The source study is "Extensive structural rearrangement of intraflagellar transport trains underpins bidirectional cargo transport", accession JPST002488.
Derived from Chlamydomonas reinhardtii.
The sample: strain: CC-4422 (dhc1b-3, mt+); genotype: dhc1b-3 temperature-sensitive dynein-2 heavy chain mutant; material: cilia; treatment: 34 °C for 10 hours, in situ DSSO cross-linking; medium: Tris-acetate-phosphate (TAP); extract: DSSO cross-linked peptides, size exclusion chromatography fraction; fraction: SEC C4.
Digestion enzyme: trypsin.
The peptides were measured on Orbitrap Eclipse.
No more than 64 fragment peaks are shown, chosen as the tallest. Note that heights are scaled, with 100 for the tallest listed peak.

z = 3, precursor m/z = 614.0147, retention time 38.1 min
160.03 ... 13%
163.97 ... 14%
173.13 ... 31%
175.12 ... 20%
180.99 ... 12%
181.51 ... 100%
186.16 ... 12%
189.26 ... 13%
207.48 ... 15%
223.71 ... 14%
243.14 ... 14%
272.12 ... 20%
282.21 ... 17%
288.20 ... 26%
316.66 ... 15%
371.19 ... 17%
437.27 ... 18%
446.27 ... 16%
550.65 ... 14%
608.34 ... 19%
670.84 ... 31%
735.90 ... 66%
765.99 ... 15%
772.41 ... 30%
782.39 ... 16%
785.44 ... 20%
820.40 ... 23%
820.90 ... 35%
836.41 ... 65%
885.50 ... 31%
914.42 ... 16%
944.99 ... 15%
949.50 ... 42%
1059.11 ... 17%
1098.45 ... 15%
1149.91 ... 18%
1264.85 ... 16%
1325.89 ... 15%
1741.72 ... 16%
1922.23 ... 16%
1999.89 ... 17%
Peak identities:
  175.12 y(1) +R
  288.20 y(2) +L
  836.41 y(6)
  949.50 y(7) +L
  446.27 b(8)²⁺
  772.41 y(6)-CH4SO
  885.50 y(7)-CH4SO
  437.27 b(8)-H2O²⁺
  608.34 p-NH3³⁺
Peptide: HKLIVATQLC(+57.02)M(+15.99)QILR
Confidence in the match: probable, 90%
Runners-up: none
Mass error: -0.0 ppm; Matched intensity: 28%; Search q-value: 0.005; Measured neutral mass: 1839.022 Da; Stretches of unproven order: H1-Q8, C10-I13